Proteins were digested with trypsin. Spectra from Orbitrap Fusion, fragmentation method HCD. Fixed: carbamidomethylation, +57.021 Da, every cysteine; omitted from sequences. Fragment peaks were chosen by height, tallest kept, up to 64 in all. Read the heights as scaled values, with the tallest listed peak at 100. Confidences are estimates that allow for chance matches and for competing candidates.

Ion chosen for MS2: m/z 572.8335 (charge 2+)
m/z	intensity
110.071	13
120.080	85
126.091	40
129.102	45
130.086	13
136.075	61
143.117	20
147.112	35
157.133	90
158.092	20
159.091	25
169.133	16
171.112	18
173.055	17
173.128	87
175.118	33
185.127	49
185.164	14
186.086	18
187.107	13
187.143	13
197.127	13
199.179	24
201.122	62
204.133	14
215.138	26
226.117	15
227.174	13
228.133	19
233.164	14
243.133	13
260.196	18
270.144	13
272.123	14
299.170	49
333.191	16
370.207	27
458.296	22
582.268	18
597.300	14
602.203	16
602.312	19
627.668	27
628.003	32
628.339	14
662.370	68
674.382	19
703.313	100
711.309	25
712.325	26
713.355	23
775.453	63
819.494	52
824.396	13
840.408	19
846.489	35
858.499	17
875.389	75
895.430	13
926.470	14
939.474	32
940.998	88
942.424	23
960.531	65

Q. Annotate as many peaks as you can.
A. y1-H2O (129.10) | y1-NH3 (130.09) | y1 (147.11) | a2 (157.13) | b2 (185.13) | y2 (260.20) | b3 (299.17) | b4 (370.21) | y6 (662.37) | y7 (775.45) | y8 (846.49) | y9 (960.53)

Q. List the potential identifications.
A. ALNALSTDVLK
Confidence in the match: secure

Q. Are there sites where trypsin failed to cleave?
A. Zero missed sites.

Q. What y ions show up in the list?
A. y1, y2, y6, y7, y8 and y9.

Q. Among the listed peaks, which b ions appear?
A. b2, b3 and b4.